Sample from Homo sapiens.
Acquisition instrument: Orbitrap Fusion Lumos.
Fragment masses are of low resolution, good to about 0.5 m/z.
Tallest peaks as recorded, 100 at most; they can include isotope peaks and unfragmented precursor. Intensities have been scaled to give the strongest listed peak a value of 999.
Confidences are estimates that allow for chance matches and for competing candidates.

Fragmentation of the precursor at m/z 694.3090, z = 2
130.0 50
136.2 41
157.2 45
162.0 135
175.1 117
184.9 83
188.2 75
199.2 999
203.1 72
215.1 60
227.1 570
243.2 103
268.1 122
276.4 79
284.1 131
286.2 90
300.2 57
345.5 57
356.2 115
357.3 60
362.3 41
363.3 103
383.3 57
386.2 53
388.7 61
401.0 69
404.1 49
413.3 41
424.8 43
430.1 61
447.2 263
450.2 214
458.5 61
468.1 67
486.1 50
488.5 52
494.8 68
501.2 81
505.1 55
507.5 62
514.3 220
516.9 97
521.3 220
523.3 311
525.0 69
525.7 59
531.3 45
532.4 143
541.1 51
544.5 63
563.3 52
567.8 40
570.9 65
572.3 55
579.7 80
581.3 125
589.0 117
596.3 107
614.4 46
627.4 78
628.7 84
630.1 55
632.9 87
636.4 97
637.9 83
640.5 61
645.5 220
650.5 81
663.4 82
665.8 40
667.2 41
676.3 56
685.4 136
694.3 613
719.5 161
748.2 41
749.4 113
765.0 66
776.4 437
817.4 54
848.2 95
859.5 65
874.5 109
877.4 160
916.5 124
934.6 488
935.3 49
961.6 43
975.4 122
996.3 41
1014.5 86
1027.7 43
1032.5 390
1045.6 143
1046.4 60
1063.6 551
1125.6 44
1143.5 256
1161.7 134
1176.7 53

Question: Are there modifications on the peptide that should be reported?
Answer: Yes, it is modified: phosphorylation on S7.

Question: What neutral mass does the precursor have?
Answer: 1386.603 Da, the result of (m/z minus 1.00728) times 2.

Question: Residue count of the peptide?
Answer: 13 residues long.

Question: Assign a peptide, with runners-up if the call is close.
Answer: LLEGTGS(+79.97)EASSTR (prob. 0.99)

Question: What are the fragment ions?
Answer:
y1-H2O	157.2
y1	175.1
a2	199.2
b2	227.1
b3	356.2
y3	363.3
y8-H3PO4++	388.7
b4	413.3
y4	450.2
b5	514.3
y10++	516.9
y5	521.3
y11-H3PO4++	532.4
y11++	581.3
y12-H3PO4++	589.0
y12++	637.9
p-H3PO4++	645.5
y6	650.5
p-H2O++	685.4
y7-H3PO4	719.5
y8-H3PO4	776.4
y7	817.4
y9-H3PO4	877.4
y10-H3PO4	934.6
y9	975.4
b11-H3PO4	1014.5
y10	1032.5
y11-H3PO4	1063.6

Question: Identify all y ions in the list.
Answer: y1, y3, y4, y5, y6, y7, y9, y10, y11 and y12.

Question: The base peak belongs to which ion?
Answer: You are looking at a2 at m/z 199.2, which corresponds to the first 2 residues (LL), charge 1+, minus CO.

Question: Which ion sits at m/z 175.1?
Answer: m/z 175.1, ion y1, the last residue (R), charge 1+.